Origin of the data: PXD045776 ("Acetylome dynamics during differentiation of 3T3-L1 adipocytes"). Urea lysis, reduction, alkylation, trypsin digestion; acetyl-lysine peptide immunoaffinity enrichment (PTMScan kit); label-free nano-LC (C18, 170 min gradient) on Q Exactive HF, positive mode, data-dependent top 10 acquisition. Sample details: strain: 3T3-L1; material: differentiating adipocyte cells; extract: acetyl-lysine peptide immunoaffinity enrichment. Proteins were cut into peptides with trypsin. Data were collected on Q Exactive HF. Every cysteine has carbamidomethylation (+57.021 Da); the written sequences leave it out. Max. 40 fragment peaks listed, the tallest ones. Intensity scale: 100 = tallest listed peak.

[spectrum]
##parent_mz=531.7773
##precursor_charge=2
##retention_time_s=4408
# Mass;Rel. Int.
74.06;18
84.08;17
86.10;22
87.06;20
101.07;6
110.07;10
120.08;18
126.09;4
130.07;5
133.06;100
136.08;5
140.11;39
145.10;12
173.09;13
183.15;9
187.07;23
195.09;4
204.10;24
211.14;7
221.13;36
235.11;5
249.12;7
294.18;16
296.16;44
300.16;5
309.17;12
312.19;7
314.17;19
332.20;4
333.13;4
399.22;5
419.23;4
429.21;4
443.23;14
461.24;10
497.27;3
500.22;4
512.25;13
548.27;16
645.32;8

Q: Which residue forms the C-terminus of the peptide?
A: N (asparagine).

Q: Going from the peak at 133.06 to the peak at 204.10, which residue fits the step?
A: With a residue mass of 71.04, alanine (A) matches the gap of 71.04.

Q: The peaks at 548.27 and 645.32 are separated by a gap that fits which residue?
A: Gap 97.05: proline (P), residue mass 97.05.

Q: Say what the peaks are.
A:
m/z 133.06: y1
m/z 204.10: y2
m/z 314.17: b2
m/z 461.24: b3
m/z 548.27: b4
m/z 645.32: b5
m/z 187.07: y2-NH3
m/z 497.27: y5-H2O
m/z 296.16: b2-H2O
m/z 443.23: b3-H2O
m/z 145.10: internal TA-CO
m/z 173.09: internal TA
m/z 183.15: internal PL-CO
m/z 211.14: internal PL
m/z 235.11: internal FS
m/z 294.18: internal PLT-H2O
m/z 312.19: internal PLT
m/z 332.20: internal K[+56.0262]F
m/z 399.22: internal SPLT
m/z 419.23: internal K[+56.0262]FS
m/z 74.06: immonium T
m/z 86.10: immonium L/I
m/z 87.06: immonium N
m/z 120.08: immonium F

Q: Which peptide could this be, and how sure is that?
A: EK[+56.0262]FSPLTAN, 0.90